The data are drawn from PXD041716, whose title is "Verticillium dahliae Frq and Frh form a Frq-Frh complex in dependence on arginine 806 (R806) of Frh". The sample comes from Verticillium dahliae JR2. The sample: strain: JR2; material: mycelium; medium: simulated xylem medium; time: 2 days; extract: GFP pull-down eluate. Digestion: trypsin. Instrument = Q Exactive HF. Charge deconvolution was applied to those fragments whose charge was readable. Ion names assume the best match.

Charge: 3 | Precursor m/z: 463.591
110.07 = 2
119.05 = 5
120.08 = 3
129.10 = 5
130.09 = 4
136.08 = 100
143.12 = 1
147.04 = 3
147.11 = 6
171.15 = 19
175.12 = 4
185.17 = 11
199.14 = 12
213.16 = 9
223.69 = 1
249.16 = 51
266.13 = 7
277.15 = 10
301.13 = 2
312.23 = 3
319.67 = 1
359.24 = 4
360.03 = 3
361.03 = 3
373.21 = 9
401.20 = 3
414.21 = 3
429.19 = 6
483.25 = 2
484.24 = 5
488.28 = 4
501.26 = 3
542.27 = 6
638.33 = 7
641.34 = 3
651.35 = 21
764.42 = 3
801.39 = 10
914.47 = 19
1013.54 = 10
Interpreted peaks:
147.11  y1
373.21  y3
501.26  y4
638.33  y5
319.67  y5 2+
801.39  y6
401.20  y6 2+
914.47  y7
1013.54  y8
277.15  b2
129.10  y1-H2O
130.09  y1-NH3
483.25  y4-H2O
484.24  y4-NH3
249.16  a2
171.15  internal-VV-CO
185.17  internal-LV-CO
199.14  internal-VV
213.16  internal-LV
266.13  internal-HQ
301.13  internal-YH
312.23  internal-LVV
414.21  internal-LYH
429.19  internal-YHQ
542.27  internal-LYHQ
110.07  imm(H)
136.08  imm(Y)
First choice: YLVVLYHQPEK - very strong
Explained intensity: 85%
Backbone bonds with an ion: 8 of 10
Measured neutral mass: 1387.751 Da